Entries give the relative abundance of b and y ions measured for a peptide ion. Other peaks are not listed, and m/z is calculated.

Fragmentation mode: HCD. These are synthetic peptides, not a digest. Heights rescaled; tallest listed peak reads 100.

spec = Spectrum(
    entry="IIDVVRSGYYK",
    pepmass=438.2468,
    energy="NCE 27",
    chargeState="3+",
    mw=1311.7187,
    msms=[(147.113, 8, "y1"), (227.175, 5, "b2"), (310.176, 4, "y2"), (436.735, 2, "y7²⁺"), (486.269, 12, "y8²⁺"), (543.783, 100, "y9²⁺"), (600.325, 59, "y10²⁺"), (617.293, 1, "y5"), (773.394, 1, "y6"), (872.462, 3, "y7"), (971.531, 1, "y8"), (1086.558, 2, "y9")]
)

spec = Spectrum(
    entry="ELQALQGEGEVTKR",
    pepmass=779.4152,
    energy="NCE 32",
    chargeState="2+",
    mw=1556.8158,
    msms=[(175.119, 16, "y1"), (243.134, 6, "b2"), (303.214, 4, "y2"), (371.193, 30, "b3"), (404.262, 12, "y3"), (442.230, 33, "b4"), (503.330, 10, "y4"), (555.314, 10, "b5"), (558.804, 4, "y10²⁺"), (594.323, 4, "y11²⁺"), (658.352, 14, "y12²⁺"), (689.394, 23, "y6"), (714.894, 4, "y13²⁺"), (818.437, 12, "y7"), (875.458, 100, "y8"), (1003.517, 91, "y9"), (1116.601, 49, "y10"), (1187.638, 42, "y11"), (1315.696, 12, "y12")]
)

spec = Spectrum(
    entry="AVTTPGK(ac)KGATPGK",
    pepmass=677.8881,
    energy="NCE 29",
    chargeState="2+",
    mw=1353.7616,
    msms=[(147.113, 8, "y1"), (171.113, 23, "b2"), (204.134, 6, "y2"), (272.160, 18, "b3"), (301.187, 69, "y3"), (373.208, 3, "b4"), (402.235, 8, "y4"), (491.788, 73, "y10²⁺"), (530.293, 7, "y6"), (542.311, 23, "y11²⁺"), (592.835, 45, "y12²⁺"), (642.370, 6, "y13²⁺"), (658.388, 6, "y7"), (885.515, 6, "y9"), (953.541, 2, "b10"), (982.568, 100, "y10"), (1054.589, 25, "b11"), (1083.616, 13, "y11"), (1184.663, 17, "y12")]
)

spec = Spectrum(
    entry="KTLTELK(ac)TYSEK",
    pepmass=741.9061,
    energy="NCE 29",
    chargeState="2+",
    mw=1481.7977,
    msms=[(147.113, 56, "y1"), (230.150, 17, "b2"), (276.155, 17, "y2"), (363.187, 33, "y3"), (526.251, 16, "y4"), (627.298, 67, "y5"), (797.404, 38, "y6"), (910.488, 54, "y7"), (1039.531, 51, "y8"), (1140.578, 95, "y9"), (1207.657, 11, "b10"), (1253.662, 100, "y10"), (1336.699, 40, "b11"), (1354.710, 95, "y11")]
)

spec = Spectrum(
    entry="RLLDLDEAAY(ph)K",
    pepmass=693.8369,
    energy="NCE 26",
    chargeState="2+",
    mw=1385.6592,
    msms=[(147.113, 61, "y1"), (270.192, 18, "b2"), (383.277, 23, "b3"), (390.142, 68, "y2"), (461.180, 36, "y3"), (463.751, 7, "b8²⁺"), (498.303, 98, "b4"), (499.269, 9, "b9²⁺"), (532.217, 45, "y4"), (611.388, 7, "b5"), (661.259, 61, "y5"), (726.414, 100, "b6"), (855.457, 43, "b7"), (889.370, 79, "y7"), (926.494, 52, "b8"), (997.531, 80, "b9"), (1004.397, 9, "y8"), (1117.481, 20, "y9"), (1240.561, 54, "b10")]
)

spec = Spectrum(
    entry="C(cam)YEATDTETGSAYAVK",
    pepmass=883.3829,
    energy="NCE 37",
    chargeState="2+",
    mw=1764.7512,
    msms=[(147.113, 32, "y1"), (246.181, 25, "y2"), (317.218, 33, "y3"), (324.101, 100, "b2"), (453.144, 100, "b3"), (480.282, 35, "y4"), (551.319, 23, "y5"), (638.351, 10, "y6"), (695.372, 23, "y7"), (796.420, 36, "y8"), (925.463, 7, "y9"), (1026.510, 16, "y10"), (1141.537, 9, "y11"), (1242.585, 8, "y12"), (1313.622, 6, "y13")]
)

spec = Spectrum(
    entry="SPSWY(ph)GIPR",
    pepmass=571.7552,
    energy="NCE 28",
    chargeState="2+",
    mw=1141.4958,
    msms=[(175.119, 12, "y1"), (185.092, 45, "b2"), (272.124, 20, "b3"), (272.172, 52, "y2"), (385.256, 2, "y3"), (436.197, 23, "y6²⁺"), (442.277, 40, "y4"), (458.203, 8, "b4"), (479.713, 34, "y7²⁺"), (528.239, 100, "y8²⁺"), (685.307, 83, "y5"), (701.233, 3, "b5"), (758.255, 2, "b6"), (871.386, 57, "y6"), (958.418, 96, "y7"), (968.391, 5, "b8")]
)

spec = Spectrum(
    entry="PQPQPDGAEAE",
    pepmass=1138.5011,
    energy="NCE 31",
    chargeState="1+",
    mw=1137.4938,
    msms=[(226.119, 53, "b2"), (323.171, 2, "b3"), (451.230, 16, "b4"), (663.310, 5, "b6"), (688.278, 100, "y7"), (720.331, 2, "b7"), (791.368, 5, "b8"), (816.337, 2, "y8"), (913.390, 78, "y9"), (920.411, 5, "b9"), (991.448, 4, "b10")]
)

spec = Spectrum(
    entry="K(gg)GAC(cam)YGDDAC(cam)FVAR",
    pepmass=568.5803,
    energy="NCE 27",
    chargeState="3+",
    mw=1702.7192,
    msms=[(175.119, 10, "y1"), (246.156, 25, "y2"), (246.650, 4, "y4²⁺"), (266.121, 2, "b4²⁺"), (300.167, 2, "b2"), (326.665, 24, "y5²⁺"), (345.224, 37, "y3"), (347.652, 2, "b5²⁺"), (371.204, 9, "b3"), (376.163, 4, "b6²⁺"), (419.697, 3, "y7²⁺"), (433.677, 9, "b7²⁺"), (491.190, 21, "b8²⁺"), (492.293, 89, "y4"), (526.709, 8, "b9²⁺"), (531.234, 41, "b4"), (587.253, 2, "y10²⁺"), (606.724, 3, "b10²⁺"), (652.324, 100, "y5"), (694.298, 22, "b5"), (723.361, 34, "y6"), (751.319, 13, "b6"), (838.388, 23, "y7"), (866.346, 12, "b7"), (953.415, 14, "y8"), (981.373, 21, "b8"), (1010.436, 12, "y9"), (1052.410, 19, "b9"), (1212.441, 5, "b10")]
)

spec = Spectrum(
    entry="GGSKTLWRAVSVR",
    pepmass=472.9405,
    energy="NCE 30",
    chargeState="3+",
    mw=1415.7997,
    msms=[(115.050, 4, "b2"), (175.119, 7, "y1"), (202.082, 2, "b3"), (330.177, 1, "b4"), (344.217, 3, "y6²⁺"), (361.219, 4, "y3"), (431.225, 2, "b5"), (437.256, 9, "y7²⁺"), (443.748, 3, "b8²⁺"), (460.288, 3, "y4"), (493.798, 26, "y8²⁺"), (528.801, 1, "b10²⁺"), (531.325, 7, "y5"), (544.322, 100, "y9²⁺"), (572.317, 2, "b11²⁺"), (608.370, 23, "y10²⁺"), (651.886, 17, "y11²⁺"), (680.396, 3, "y12²⁺")]
)

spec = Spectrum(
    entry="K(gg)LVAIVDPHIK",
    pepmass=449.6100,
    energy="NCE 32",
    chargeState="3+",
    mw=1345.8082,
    msms=[(147.113, 5, "y1"), (247.658, 17, "y4²⁺"), (260.197, 7, "y2"), (305.171, 1, "y5²⁺"), (354.706, 2, "y6²⁺"), (356.229, 13, "b2"), (397.256, 16, "y3"), (427.261, 3, "b7²⁺"), (455.298, 19, "b3"), (494.309, 100, "y4"), (526.335, 36, "b4"), (609.336, 18, "y5"), (639.419, 24, "b5"), (708.404, 26, "y6"), (738.487, 1, "b6"), (821.488, 8, "y7"), (892.525, 11, "y8"), (991.594, 2, "y9")]
)

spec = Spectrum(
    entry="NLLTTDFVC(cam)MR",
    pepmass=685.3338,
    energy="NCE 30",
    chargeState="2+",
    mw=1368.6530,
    msms=[(175.119, 5, "y1"), (228.134, 44, "b2"), (306.159, 3, "y2"), (341.218, 30, "b3"), (442.266, 4, "b4"), (466.190, 11, "y3"), (565.258, 9, "y4"), (712.327, 28, "y5"), (827.354, 20, "y6"), (928.402, 42, "y7"), (1029.449, 100, "y8"), (1142.533, 58, "y9")]
)